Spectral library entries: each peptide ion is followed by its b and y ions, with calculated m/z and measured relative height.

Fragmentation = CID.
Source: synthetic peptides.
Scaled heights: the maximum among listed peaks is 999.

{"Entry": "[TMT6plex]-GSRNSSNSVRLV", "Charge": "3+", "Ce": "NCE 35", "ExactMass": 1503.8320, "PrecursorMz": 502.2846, "Mz": [265.666, 322.688, 374.224, 387.271, 409.720, 466.741, 486.340, 488.265, 510.257, 559.791, 573.372, 687.415, 774.447, 861.479, 975.522], "intensity": [500, 250, 125, 375, 125, 375, 500, 250, 999, 624, 624, 749, 375, 250, 125], "assignment": ["b3++", "b4++", "b2", "y3", "b6++", "b7++", "y4", "y9++", "b8++", "b9++", "y5", "y6", "y7", "y8", "y9"]}

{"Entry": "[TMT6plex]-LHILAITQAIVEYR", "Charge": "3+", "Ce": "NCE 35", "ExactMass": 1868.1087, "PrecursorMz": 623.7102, "Mz": [297.202, 338.182, 340.192, 343.254, 353.744, 389.263, 439.740, 445.805, 467.225, 480.313, 490.264, 496.329, 546.806, 560.358, 566.293, 582.325, 593.397, 595.877, 638.867, 652.419, 679.377, 695.409, 701.953, 706.481, 750.414, 766.474, 777.518, 848.006, 878.473, 890.602, 979.521, 991.650, 1092.605, 1163.642], "intensity": [45, 121, 30, 15, 76, 439, 15, 227, 151, 61, 61, 166, 30, 318, 303, 45, 45, 999, 61, 303, 288, 15, 212, 45, 242, 227, 76, 151, 136, 91, 136, 30, 30, 30], "assignment": ["b3++", "y2", "y5++", "b1", "b4++", "b5++", "y7++", "b6++", "y3", "b2", "y8++", "b7++", "y9++", "b8++", "y4", "y10++", "b3", "b9++", "y11++", "b10++", "y5", "y12++", "b11++", "b4", "y6", "b12++", "b5", "b13++", "y7", "b6", "y8", "b7", "y9", "y10"]}

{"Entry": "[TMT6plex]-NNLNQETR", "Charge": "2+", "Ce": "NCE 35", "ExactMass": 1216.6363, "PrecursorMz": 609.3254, "Mz": [175.119, 267.138, 276.167, 344.213, 405.209, 437.723, 458.256, 533.268, 571.340, 647.311, 685.383, 760.395, 813.442, 874.438, 942.484, 1043.532], "intensity": [40, 10, 649, 70, 20, 20, 160, 40, 290, 60, 180, 80, 230, 120, 999, 140], "assignment": ["y1", "y4++", "y2", "b1", "y3", "y7++", "b2", "y4", "b3", "y5", "b4", "y6", "b5", "y7", "b6", "b7"]}

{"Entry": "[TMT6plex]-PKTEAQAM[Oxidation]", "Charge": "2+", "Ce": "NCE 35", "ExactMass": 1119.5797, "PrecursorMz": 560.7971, "Mz": [166.053, 237.090, 343.208, 365.149, 378.726, 436.186, 442.756, 455.318, 478.274, 666.276, 685.408, 756.445, 884.504, 955.541], "intensity": [72, 193, 36, 60, 60, 84, 253, 205, 999, 72, 253, 337, 554, 301], "assignment": ["y1", "y2", "b4++", "y3", "b5++", "y4", "b6++", "b2", "b7++", "y6", "b4", "b5", "b6", "b7"]}

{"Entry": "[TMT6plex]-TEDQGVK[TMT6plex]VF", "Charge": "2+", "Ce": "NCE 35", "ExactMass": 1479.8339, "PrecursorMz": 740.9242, "Mz": [331.218, 460.260, 575.287, 608.851, 622.413, 658.385, 703.346, 721.481, 760.367, 778.502, 859.436, 906.561, 1021.588, 1150.631], "intensity": [50, 140, 999, 729, 190, 809, 90, 30, 40, 110, 120, 559, 130, 80], "assignment": ["b1", "b2", "b3", "b7++", "y3", "b8++", "b4", "y4", "b5", "y5", "b6", "y6", "y7", "y8"]}

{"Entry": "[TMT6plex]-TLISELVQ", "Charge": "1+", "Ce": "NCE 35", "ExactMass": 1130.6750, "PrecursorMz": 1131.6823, "Mz": [331.218, 444.302, 557.386, 644.418, 773.461, 886.545, 985.613], "intensity": [10, 40, 110, 50, 280, 619, 999], "assignment": ["b1", "b2", "b3", "b4", "b5", "b6", "b7"]}

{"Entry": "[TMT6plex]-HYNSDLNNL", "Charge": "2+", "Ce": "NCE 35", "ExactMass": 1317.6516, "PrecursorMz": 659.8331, "Mz": [246.145, 360.188, 367.229, 423.701, 473.272, 480.243, 530.292, 537.264, 588.299, 594.286, 644.335, 675.331, 731.367, 789.374, 846.394, 952.437, 959.478, 1073.521], "intensity": [20, 30, 40, 80, 20, 60, 70, 300, 50, 999, 210, 40, 40, 20, 100, 20, 180, 110], "assignment": ["y2", "y3", "b1", "b5++", "y4", "b6++", "b2", "b7++", "y5", "b8++", "b3", "y6", "b4", "y7", "b5", "y8", "b6", "b7"]}